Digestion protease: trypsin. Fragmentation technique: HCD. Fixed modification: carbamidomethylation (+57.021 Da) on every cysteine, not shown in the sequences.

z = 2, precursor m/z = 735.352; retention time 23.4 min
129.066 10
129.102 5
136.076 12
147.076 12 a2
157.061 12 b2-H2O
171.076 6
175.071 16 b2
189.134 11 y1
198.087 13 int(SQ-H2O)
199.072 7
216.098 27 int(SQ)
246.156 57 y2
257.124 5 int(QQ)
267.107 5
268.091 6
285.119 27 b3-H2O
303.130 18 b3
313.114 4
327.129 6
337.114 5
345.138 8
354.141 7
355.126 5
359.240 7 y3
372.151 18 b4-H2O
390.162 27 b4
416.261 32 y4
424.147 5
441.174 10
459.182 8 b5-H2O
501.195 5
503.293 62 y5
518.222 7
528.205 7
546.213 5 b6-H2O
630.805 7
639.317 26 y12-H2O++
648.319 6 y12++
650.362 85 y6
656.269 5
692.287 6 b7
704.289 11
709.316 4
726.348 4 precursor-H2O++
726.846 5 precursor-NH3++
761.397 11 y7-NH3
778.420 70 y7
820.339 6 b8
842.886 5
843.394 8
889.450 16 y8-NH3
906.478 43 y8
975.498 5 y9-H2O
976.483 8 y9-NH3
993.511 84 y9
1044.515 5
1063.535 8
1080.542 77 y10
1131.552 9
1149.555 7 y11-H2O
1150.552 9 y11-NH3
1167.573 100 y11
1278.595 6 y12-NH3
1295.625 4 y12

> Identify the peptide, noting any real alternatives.
1. SSQSSSQQFSGIGR[+14.0157] [99%]

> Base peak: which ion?
The ion y11 accounts for m/z 1167.573: the last 11 residues (SSSQQFSGIGR), charge 1+.

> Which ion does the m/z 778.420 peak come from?
m/z 778.420: y7, the last 7 residues (QFSGIGR), charge 1+.

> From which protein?
Probable ATP-dependent RNA helicase DDX17 (DDX17, Q92841), residues 671 to 684.

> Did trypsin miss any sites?
No missed sites.